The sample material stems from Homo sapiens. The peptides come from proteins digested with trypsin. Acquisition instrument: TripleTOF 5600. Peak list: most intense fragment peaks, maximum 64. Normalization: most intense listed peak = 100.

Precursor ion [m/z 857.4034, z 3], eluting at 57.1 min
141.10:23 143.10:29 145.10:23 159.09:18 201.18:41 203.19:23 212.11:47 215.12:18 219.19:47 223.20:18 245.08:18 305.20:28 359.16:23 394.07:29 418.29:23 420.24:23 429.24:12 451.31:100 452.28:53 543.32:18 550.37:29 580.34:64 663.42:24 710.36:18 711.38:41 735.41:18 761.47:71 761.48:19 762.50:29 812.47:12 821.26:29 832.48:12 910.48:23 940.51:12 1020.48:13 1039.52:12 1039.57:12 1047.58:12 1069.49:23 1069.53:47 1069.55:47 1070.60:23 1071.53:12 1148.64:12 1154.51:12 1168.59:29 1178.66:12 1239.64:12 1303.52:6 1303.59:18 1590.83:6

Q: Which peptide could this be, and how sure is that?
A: (+304.21)-FQMTQEVVC(+45.99)DEC(+45.99)PNVK(+304.21), 0.99

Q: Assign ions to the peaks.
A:
394.07 int(C(+45.99)DE)
451.31 y1
452.28 b1
580.34 b2
711.38 b3
761.48 y4
910.48 y5
1039.52 y6
1069.53 b6
1168.59 b7